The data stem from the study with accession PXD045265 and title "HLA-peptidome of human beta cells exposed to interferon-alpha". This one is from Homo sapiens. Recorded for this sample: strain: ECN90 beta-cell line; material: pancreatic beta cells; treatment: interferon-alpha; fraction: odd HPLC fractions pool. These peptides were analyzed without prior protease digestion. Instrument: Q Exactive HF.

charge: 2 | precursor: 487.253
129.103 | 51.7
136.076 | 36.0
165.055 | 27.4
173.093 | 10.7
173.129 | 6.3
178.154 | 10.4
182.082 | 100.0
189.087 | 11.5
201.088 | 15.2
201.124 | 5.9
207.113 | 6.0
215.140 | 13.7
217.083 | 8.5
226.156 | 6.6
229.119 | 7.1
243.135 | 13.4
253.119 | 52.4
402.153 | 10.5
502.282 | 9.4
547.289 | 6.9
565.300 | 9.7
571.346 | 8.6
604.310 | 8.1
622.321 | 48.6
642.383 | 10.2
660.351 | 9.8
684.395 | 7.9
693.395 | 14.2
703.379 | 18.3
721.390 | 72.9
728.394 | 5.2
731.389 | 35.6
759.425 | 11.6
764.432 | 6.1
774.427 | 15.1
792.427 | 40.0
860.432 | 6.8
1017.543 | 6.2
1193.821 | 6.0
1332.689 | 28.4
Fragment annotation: y1 at 182.082, y2 at 253.119, b5 at 565.300, b6 at 622.321, b7 at 721.390, b8 at 792.427, b5-H2O at 547.289, b6-H2O at 604.310, b7-H2O at 703.379, a7 at 693.395, a8 at 764.432, imm. Y at 136.076
Match: KSYSVGVAY, very high
Modifications: none; Chemical formula: C45H68N10O14; Calculated monoisotopic mass: 972.4916 Da; Intensity explained: 53%; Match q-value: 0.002; Protein: FSD1-like protein (FSD1L, Q9BXM9); Residues: 396-404; Protein's organism: Homo sapiens; Measured neutral mass: 972.491 Da; Order not fixed by the main ion series: K1-V5